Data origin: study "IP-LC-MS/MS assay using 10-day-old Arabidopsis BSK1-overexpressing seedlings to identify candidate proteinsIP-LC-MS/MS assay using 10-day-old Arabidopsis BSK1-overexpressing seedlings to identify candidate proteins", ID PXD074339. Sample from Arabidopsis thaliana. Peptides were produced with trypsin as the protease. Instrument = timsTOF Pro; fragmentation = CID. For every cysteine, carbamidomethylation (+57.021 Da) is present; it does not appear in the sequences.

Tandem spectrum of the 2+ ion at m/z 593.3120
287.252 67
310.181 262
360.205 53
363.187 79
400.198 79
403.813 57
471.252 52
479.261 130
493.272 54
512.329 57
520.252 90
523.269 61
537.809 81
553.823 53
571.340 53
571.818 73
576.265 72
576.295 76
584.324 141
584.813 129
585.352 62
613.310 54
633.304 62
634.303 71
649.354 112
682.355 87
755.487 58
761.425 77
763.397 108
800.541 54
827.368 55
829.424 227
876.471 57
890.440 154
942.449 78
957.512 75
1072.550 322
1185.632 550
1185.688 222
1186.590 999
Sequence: IDKFEKDYK
How sure: near certain, 99%
Formula: C55H84N12O17
Error: +1.4 ppm
Matched intensity: 41%
Cleavages seen: 7 of 8
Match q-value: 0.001
Stretches of unproven order: E5-K6
Annotated peaks: 1185.63 parent, 1072.55 y8, 310.18 y2, 829.42 y6, 584.32 parent-H2O++, 479.26 y7++, 584.81 parent-NH3++, 520.25 b8++, 682.36 y5, 761.43 b6, 957.51 y7, 876.47 b7